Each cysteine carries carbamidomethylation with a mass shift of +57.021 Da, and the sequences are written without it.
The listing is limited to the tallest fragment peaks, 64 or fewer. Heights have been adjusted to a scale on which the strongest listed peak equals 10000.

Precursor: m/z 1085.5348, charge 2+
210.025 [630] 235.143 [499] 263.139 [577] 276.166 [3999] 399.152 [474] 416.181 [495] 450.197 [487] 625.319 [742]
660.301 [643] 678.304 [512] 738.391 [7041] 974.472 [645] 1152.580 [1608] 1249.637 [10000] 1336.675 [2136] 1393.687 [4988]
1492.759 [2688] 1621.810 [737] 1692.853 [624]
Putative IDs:
- VYSQAEVGSPPMSVPHLDTR (99%)
Modifications: none
Elemental formula: C94H148N26O31S
Intensity explained: 96%
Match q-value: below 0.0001
Taxon: Pseudomonas aeruginosa
Measured neutral mass: 2169.055 Da
Order not shown by the fragments: V1-Y2, S3-Q4, P11-V14, P15-D18, T19-R20
Matched peaks:
210.025 [630][none] 235.143 [499][a2+] 263.139 [577][b2+] 276.166 [3999][y2+] 399.152 [474][none] 416.181 [495][internal-SQAE] 450.197 [487][internal-YSQA] 625.319 [742][y11++]
660.301 [643][b6-H2O+] 678.304 [512][b6+] 738.391 [7041][y6+] 974.472 [645][none] 1152.580 [1608][y10+] 1249.637 [10000][y11+] 1336.675 [2136][y12+] 1393.687 [4988][y13+]
1492.759 [2688][y14+] 1621.810 [737][y15+] 1692.853 [624][y16+]

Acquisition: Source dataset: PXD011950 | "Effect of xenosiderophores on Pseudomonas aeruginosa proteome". Sample organism: Pseudomonas aeruginosa PAO1. Conditions of this sample: strain: PAO1; material: cell lysate; medium: iron-starvation medium. Enzymatic digestion was performed using trypsin. Tandem mass spectra were obtained on Q Exactive.